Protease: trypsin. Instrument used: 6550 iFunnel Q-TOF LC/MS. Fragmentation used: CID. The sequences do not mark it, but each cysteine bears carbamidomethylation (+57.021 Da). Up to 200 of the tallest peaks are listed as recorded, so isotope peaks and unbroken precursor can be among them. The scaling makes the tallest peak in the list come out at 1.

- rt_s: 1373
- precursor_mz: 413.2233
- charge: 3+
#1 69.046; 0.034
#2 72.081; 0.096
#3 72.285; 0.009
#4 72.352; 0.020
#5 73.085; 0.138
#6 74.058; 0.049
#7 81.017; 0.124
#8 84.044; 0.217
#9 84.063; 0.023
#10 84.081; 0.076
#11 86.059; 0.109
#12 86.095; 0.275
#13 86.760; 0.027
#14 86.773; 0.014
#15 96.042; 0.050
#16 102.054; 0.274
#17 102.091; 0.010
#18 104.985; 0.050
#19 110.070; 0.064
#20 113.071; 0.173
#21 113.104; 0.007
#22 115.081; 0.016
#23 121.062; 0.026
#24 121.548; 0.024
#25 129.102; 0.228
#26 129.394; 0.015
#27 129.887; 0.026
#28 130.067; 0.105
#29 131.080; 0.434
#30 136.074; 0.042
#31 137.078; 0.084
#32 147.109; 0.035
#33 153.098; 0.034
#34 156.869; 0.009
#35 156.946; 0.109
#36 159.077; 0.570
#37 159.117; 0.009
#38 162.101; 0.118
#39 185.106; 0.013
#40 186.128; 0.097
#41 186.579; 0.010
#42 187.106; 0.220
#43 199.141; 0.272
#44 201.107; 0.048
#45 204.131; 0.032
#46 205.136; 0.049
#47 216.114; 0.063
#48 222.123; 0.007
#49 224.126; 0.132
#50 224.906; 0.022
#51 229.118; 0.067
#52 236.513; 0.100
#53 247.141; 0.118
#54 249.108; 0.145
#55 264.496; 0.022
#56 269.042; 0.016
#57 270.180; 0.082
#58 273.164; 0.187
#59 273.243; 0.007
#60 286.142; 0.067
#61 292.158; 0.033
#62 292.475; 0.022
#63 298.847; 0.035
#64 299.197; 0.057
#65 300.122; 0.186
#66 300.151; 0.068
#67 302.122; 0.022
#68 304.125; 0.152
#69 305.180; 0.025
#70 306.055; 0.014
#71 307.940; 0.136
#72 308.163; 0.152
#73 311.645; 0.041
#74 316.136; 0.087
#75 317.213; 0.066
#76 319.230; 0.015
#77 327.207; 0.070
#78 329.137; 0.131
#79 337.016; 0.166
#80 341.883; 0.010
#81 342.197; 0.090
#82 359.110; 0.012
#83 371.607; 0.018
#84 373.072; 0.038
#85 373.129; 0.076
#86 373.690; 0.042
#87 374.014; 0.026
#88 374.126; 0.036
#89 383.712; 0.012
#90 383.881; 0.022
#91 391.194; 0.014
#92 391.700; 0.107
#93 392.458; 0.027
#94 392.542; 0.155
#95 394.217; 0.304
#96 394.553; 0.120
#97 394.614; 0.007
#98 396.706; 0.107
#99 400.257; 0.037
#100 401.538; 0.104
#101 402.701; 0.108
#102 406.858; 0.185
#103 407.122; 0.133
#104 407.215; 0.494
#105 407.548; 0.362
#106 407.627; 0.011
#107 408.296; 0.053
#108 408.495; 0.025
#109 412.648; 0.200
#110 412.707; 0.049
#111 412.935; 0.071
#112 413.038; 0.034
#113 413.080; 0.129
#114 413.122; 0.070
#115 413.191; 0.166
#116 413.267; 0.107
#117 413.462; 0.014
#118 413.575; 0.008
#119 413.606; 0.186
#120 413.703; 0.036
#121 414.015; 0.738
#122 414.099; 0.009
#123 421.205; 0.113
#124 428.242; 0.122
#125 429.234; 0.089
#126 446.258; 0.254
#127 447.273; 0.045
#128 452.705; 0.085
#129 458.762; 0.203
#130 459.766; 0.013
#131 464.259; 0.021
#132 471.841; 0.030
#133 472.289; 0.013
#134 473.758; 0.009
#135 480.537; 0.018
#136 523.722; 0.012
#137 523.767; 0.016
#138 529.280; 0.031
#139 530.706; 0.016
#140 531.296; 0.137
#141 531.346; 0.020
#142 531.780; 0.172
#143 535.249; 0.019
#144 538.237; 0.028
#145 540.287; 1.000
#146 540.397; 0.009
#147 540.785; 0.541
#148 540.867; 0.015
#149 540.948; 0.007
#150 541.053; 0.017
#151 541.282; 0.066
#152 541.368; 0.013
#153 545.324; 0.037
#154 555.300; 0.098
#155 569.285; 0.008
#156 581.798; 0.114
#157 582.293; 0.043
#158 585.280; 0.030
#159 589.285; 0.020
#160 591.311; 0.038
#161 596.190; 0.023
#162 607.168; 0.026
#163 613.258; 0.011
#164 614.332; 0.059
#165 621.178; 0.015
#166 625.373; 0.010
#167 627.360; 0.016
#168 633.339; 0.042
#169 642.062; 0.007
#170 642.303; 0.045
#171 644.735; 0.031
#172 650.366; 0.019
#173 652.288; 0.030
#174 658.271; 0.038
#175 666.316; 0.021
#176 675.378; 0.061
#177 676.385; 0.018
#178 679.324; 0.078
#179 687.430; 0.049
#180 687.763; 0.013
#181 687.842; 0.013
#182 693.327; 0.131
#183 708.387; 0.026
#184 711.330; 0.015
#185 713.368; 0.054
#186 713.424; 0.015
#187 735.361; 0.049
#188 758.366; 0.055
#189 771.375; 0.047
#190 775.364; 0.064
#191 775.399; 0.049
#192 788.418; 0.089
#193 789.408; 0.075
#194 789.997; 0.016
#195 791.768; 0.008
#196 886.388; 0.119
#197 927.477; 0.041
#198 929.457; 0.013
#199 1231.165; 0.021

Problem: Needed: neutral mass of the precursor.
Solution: Multiplying (m/z − 1.00728) by 3 gives a neutral mass of 1236.648 Da.

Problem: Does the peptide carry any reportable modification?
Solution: No, none.

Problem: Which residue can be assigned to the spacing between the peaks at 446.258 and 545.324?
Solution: Spacing 99.066 -> valine (V), residue mass 99.068.

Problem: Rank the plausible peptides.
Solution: GTYKENVEIGK
Match confidence: 0.90
Other candidates: n/a

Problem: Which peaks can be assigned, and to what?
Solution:
| m/z | ion |
|---|---|
| 147.109 | y1 |
| 204.131 | y2 |
| 317.213 | y3 |
| 446.258 | y4 |
| 545.324 | y5 |
| 273.164 | y5++ |
| 788.418 | y7 |
| 458.762 | y8++ |
| 540.287 | y9++ |
| 159.077 | b2 |
| 693.327 | b6 |
| 129.102 | y1-H2O |
| 187.106 | y2-NH3 |
| 428.242 | y4-H2O |
| 429.234 | y4-NH3 |
| 771.375 | y7-NH3 |
| 531.780 | y9-NH3++ |
| 581.798 | y10-H2O++ |
| 582.293 | y10-NH3++ |
| 304.125 | b3-H2O |
| 775.364 | b7-NH3 |
| 452.705 | b8-NH3++ |
| 131.080 | a2 |
| 407.215 | precursor-H2O+++ |
| 229.118 | int. VE |
| 300.151 | int. EIG |
| 421.205 | int. YKE |
| 535.249 | int. YKEN |
| 72.081 | V immonium |
| 84.044 | E-H2O immonium |
| 84.081 | K-NH3 immonium |
| 86.095 | L/I immonium |
| 102.054 | E immonium |
| 136.074 | Y immonium |
| 407.548 | precursor-H2O+++ M+1 |
| 540.785 | y9++ M+1 |

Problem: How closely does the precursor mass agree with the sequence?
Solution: +10.5 ppm, based on a calculated m/z of 413.2189.

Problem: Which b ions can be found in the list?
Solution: b2 and b6.

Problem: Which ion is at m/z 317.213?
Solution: Ion: y3. m/z: 317.213. Corresponds to the last 3 residues (IGK), charge 1+.